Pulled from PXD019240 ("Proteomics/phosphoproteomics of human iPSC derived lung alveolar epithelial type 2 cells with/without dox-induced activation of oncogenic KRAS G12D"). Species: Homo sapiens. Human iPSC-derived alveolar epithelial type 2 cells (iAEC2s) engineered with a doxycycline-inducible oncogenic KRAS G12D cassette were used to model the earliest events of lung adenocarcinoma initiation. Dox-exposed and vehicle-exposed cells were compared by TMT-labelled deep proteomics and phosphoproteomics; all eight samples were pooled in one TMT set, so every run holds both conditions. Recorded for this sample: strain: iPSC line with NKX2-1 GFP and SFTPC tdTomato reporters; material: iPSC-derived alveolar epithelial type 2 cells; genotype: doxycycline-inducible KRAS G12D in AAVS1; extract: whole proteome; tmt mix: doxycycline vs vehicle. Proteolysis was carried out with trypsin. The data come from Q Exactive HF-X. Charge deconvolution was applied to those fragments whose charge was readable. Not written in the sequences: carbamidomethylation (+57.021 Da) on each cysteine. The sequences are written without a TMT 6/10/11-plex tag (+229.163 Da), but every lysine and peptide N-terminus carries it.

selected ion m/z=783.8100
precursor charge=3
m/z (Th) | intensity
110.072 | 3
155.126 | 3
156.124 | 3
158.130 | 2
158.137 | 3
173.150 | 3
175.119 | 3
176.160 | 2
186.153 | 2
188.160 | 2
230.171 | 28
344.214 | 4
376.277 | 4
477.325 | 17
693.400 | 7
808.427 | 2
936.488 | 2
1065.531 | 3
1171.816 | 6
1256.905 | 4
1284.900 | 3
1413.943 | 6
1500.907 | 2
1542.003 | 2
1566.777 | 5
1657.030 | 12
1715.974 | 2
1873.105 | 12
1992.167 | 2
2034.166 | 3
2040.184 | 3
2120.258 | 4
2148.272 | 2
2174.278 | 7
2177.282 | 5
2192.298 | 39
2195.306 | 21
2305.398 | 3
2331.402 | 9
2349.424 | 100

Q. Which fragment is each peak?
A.
376.28,y1
477.33,y2
693.40,y4
808.43,y5
936.49,y6
1065.53,y7
344.21,b1
1171.82,b4
1284.90,b5
1413.94,b6
1542.00,b7
1657.03,b8
1873.11,b10
1256.91,a5
2349.42,p
230.17,whole tag

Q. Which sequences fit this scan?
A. NLKKIEQDTDTK (high)

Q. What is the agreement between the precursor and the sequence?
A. m/z calculated: 783.8102. Resulting error: -0.2 ppm.

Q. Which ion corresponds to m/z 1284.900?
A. That peak, m/z 1284.900, is b5: the first 5 residues (NLKKI), charge 1+.

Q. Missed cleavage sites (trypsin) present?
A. 2 altogether: after K3 and K4.